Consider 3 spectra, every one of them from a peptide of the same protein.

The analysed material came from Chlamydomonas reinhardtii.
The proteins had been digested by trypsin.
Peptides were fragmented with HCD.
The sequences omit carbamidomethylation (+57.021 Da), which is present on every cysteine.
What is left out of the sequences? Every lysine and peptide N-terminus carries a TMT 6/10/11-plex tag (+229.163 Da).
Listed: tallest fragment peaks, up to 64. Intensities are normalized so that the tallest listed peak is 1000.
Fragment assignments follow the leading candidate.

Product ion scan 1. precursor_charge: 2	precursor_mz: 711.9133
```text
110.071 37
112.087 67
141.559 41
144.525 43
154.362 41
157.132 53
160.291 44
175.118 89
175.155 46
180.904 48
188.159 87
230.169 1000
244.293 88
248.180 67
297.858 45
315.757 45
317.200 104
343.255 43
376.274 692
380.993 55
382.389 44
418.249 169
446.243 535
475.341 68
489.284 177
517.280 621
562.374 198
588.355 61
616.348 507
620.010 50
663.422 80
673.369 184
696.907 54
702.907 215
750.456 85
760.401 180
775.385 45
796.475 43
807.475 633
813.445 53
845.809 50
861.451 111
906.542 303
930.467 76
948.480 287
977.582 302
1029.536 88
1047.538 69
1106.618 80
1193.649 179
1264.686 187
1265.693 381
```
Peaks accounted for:
376.274	y1
475.341	y2
562.374	y3
663.422	y4
750.456	y5
807.475	y6
906.542	y7
977.582	y8
1106.618	y9
317.200	b1
446.243	b2
517.280	b3
616.348	b4
673.369	b5
760.401	b6
861.451	b7
948.480	b8
1047.538	b9
930.467	b8-18
1029.536	b9-18
418.249	a2
489.284	a3
588.355	a4
702.907	precursor-18^2
230.169	tag ion
Peptide matches:
1. SEAVGSTSVK	almost certain

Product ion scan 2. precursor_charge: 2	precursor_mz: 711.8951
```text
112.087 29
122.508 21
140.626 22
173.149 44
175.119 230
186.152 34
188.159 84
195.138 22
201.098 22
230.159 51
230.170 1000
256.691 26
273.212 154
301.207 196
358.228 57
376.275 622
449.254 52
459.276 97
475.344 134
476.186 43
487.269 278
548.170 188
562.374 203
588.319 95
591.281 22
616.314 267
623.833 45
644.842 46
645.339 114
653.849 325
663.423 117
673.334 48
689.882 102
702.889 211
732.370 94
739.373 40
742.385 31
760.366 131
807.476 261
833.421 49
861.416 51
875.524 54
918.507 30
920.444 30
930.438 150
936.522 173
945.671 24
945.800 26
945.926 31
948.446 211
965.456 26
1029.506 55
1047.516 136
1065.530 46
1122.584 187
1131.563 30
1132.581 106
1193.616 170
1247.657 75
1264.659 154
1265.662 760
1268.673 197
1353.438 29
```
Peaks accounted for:
376.275	y1
475.344	y2
562.374	y3
663.423	y4
807.476	y6
936.522	y7
1122.584	y9
301.207	b1
358.228	b2
487.269	b3
616.314	b4
673.334	b5
760.366	b6
861.416	b7
948.446	b8
1047.516	b9
918.507	y7-18
930.438	b8-18
1029.506	b9-18
273.212	a1
459.276	a3
588.319	a4
645.339	a5
732.370	a6
833.421	a7
702.889	precursor-18^2
230.170	tag ion
Peptide matches:
1. AGEEGSTSVK	almost certain

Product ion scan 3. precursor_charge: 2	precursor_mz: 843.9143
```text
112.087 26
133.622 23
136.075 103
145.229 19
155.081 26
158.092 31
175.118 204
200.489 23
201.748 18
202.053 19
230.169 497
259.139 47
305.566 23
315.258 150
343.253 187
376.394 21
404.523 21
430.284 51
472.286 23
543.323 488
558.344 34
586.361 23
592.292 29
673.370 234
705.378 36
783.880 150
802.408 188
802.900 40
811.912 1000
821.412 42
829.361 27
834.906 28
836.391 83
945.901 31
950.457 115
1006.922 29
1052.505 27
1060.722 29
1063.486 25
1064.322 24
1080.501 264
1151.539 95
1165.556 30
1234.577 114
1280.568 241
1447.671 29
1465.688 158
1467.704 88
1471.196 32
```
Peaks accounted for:
175.118	y1
343.253	b1
430.284	b2
558.344	b3
673.370	b4
802.408	b5
1080.501	b7
1151.539	b8
158.092	y1-17
259.139	y2-17
472.286	y4-64
543.323	y5-64
821.412	y7-64
950.457	y8-64
1234.577	b9-64
1280.568	b9-18
315.258	a1
1052.505	a7
811.912	precursor-64^2
834.906	precursor-18^2
112.087	imm(R-17)
136.075	imm(Y)
230.169	tag ion
Peptide matches:
1. ISQDEYDAM(+15.99)ITR	almost certain

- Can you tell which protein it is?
  Uncharacterized protein (CHLRE_10g450450v5, A0A2K3DB52).

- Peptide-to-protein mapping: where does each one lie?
  AGEEGSTSVK (200-209), SEAVGSTSVK (213-222), ISQDEYDAMITR (436-447).

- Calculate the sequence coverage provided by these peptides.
  Of 524 residues, they cover 32 (6%).